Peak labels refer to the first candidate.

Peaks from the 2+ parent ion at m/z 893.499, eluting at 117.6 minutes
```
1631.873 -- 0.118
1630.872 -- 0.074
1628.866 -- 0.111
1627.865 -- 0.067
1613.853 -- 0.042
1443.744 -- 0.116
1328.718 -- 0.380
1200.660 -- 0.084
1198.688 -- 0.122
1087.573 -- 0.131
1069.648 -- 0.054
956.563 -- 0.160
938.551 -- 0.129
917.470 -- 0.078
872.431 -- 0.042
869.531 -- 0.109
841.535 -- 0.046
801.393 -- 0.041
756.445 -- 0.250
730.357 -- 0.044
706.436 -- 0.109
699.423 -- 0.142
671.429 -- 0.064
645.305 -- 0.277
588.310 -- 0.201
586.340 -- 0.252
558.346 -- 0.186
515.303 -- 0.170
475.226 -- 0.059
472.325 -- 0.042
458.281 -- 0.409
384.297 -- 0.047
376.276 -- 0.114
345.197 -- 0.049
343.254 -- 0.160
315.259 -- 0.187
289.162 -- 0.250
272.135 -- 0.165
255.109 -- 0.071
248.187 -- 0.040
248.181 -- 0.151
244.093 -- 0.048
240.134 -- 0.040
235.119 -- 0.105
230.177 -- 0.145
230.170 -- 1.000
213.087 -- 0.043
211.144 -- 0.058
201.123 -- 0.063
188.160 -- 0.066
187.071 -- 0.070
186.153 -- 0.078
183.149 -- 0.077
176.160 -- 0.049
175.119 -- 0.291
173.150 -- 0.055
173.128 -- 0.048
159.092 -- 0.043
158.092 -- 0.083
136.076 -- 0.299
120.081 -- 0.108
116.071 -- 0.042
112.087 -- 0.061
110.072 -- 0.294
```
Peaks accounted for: 175.119 = y1+; 289.162 = y2+; 475.226 = y4+; 588.310 = y5+; 917.470 = y8+; 1087.573 = y10+; 1200.660 = y11+; 1328.718 = y13+; 1443.744 = y14+; 343.254 = b1+; 458.281 = b2+; 515.303 = b3+; 586.340 = b4+; 699.423 = b5+; 756.445 = b6+; 869.531 = b7+; 956.563 = b8+; 1069.648 = b9+; 1198.688 = b10+; 158.092 = y1-NH3+; 272.135 = y2-NH3+; 938.551 = b8-H2O+; 315.259 = a1+; 558.346 = a4+; 671.429 = a5+; 841.535 = a7+; 173.128 = int(LS-CO); 187.071 = int(GE); 201.123 = int(LS); 244.093 = int(EN); 112.087 = imm. R-NH3; 230.170 = whole tag
Rank 1: [+229.1629]-LDGALGLSLEIGENR - 0.99
Mods: a TMT 6/10/11-plex tag on the N-terminus | Molecular formula: C74[13C]4H133N20[15N]O26 | Calculated monoisotopic mass: 1784.9835 Da | Intensity explained: 65% | Backbone bonds with an ion: 13 of 14 | Protein match: PIH1 domain-containing protein 1 (PIH1D1, Q9NWS0) | Protein positions: 229-243 | Observed mass: 1784.983 Da

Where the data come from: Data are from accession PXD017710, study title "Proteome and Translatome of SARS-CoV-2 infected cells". The analysed material came from Homo sapiens. Sample details: run type: fraction series; material: cells; fraction: 4. Digestion: trypsin. Instrument: Q Exactive HF (fragmentation by HCD).